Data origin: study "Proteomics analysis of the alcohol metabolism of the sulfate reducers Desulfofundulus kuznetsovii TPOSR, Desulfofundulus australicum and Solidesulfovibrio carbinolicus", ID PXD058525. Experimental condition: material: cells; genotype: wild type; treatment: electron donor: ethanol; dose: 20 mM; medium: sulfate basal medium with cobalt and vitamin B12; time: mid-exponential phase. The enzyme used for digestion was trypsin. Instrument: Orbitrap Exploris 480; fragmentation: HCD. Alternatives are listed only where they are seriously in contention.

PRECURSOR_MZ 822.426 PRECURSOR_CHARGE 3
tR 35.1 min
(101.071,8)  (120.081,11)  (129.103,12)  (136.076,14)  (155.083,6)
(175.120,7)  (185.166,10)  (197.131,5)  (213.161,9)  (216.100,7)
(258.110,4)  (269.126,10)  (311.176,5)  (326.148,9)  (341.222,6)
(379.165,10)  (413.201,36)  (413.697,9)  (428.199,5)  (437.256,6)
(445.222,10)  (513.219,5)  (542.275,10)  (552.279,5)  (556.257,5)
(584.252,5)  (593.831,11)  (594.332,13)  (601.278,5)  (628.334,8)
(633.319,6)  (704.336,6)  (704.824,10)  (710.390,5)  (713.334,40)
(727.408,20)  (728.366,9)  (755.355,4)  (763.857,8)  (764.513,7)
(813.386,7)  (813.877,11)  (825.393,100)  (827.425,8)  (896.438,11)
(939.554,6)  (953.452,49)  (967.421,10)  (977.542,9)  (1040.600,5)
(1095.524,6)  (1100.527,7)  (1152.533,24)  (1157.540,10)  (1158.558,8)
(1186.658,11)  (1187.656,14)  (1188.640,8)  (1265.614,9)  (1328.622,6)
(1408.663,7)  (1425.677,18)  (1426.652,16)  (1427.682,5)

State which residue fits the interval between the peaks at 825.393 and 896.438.
That is a gap of 71.045, so it matches alanine (A) (residue mass 71.037).

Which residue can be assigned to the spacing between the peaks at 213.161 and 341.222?
Taking the difference yields 128.061, in agreement with glutamine (Q), residue mass 128.059.

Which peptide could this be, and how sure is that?
VLQETGVVLTPGNGFGAPGEGYFR
Est. probability: 0.99

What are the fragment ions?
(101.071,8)[imm(Q)]  (120.081,11)[imm(F)]  (129.103,12)[?]  (136.076,14)[imm(Y)]  (155.083,6)[PG internal]
(175.120,7)[y1]  (185.166,10)[a2]  (197.131,5)[?]  (213.161,9)[b2]  (216.100,7)[?]
(258.110,4)[QE internal]  (269.126,10)[PGN internal]  (311.176,5)[?]  (326.148,9)[PGNG internal]  (341.222,6)[b3]
(379.165,10)[?]  (413.201,36)[y7(2+)]  (413.697,9)[?]  (428.199,5)[?]  (437.256,6)[?]
(445.222,10)[?]  (513.219,5)[?]  (542.275,10)[y4]  (552.279,5)[?]  (556.257,5)[?]
(584.252,5)[?]  (593.831,11)[?]  (594.332,13)[?]  (601.278,5)[?]  (628.334,8)[b6]
(633.319,6)[?]  (704.336,6)[y14-18(2+)]  (704.824,10)[y14-17(2+)]  (710.390,5)[b7-17]  (713.334,40)[y14(2+)]
(727.408,20)[b7]  (728.366,9)[?]  (755.355,4)[y15-17(2+)]  (763.857,8)[y15(2+)]  (764.513,7)[?]
(813.386,7)[?]  (813.877,11)[?]  (825.393,100)[y7]  (827.425,8)[?]  (896.438,11)[y8]
(939.554,6)[b9]  (953.452,49)[y9]  (967.421,10)[?]  (977.542,9)[?]  (1040.600,5)[b10]
(1095.524,6)[?]  (1100.527,7)[y10]  (1152.533,24)[?]  (1157.540,10)[y11]  (1158.558,8)[?]
(1186.658,11)[?]  (1187.656,14)[?]  (1188.640,8)[?]  (1265.614,9)[?]  (1328.622,6)[y13]
(1408.663,7)[y14-17]  (1425.677,18)[y14]  (1426.652,16)[?]  (1427.682,5)[?]

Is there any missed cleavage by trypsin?
No.

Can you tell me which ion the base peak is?
m/z 825.393 is y7: the last 7 residues (PGEGYFR), charge 1+.

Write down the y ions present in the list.
y1, y4, y7, y8, y9, y10, y11, y13, y14 and y15.